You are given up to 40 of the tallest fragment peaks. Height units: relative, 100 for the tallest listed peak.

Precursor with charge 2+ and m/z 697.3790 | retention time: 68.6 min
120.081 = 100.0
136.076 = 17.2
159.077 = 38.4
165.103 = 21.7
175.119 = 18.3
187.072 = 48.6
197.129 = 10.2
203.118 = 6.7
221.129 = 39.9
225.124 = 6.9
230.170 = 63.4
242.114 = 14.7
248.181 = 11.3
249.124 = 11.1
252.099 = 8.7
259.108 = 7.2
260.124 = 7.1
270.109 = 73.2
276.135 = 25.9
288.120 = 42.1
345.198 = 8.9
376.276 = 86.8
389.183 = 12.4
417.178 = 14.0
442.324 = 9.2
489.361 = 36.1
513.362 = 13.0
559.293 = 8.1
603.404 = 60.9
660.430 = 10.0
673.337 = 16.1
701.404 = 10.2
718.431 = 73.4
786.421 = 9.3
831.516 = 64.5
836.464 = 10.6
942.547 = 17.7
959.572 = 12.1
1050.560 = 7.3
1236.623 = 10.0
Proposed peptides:
* DATFQLDNLK[TMT6plex] (confidence 99%)
Modified residues: a TMT 6/10/11-plex tag on K10 | Monoisotopic mass: 1392.7452 Da | Explained intensity: 78% | Source protein: Leucine-rich PPR motif-containing protein, mitochondrial (bsf, Q9VJ86) | Organism: Drosophila melanogaster | Precursor neutral mass: 1392.743 Da
Fragment annotation: 376.276: y1; 489.361: y2; 603.404: y3; 718.431: y4; 831.516: y5; 959.572: y6; 187.072: b2; 288.120: b3; 701.404: y4-17; 942.547: y6-17; 270.109: b3-18; 417.178: b4-18; 159.077: a2; 260.124: a3; 221.129: internal TF-28; 249.124: internal TF; 276.135: internal FQ; 120.081: imm. F; 230.170: intact tag

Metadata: The sample under study is from Drosophila melanogaster. Conditions of this sample: extract: iPOND streptavidin pull-down of EdU-labelled nascent chromatin; multiplexed conditions: EdU pulse and thymidine chase replicates. Peptides were generated by digestion with trypsin. Fragmented using HCD.